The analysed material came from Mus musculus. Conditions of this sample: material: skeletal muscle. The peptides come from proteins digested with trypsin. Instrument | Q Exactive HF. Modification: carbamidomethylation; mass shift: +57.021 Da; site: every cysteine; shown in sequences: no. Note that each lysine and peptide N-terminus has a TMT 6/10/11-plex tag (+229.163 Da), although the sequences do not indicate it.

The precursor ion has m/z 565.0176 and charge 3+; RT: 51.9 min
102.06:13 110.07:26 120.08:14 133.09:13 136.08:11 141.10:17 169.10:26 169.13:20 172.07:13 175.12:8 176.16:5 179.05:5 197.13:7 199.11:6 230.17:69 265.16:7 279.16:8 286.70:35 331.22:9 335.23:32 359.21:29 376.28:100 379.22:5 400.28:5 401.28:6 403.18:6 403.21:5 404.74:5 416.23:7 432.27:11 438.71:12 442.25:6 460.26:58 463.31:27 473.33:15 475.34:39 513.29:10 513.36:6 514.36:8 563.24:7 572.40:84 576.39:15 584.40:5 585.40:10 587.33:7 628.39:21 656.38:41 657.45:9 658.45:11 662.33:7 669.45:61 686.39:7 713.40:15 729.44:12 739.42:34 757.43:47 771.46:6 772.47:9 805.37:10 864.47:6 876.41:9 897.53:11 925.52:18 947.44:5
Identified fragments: 376.28: y1 | 475.34: y2 | 572.40: y3 | 286.70: y3++ | 669.45: y4 | 335.23: y4++ | 359.21: b1 | 460.26: b2 | 656.38: b4 | 757.43: b5 | 925.52: b7 | 442.25: b2-H2O | 739.42: b5-H2O | 331.22: a1 | 432.27: a2 | 628.39: a4 | 729.44: a5 | 897.53: a7 | 141.10: internal-PA-CO | 169.10: internal-PA | 169.13: internal-PV-CO | 197.13: internal-PV | 199.11: internal-TP | 102.06: immonium E | 230.17: cleaved tag
Proposed peptide: ETPVTPAVPPVK
Certainty: 0.99
Chemical formula: C73[13C]8H135N15[15N]2O21; Calculated monoisotopic mass: 1692.0228 Da; Mass error: +4.8 ppm; Organism: Mus musculus; Measured neutral mass: 1692.031 Da; Order not fixed by the main ion series: P3-V4, P6-A7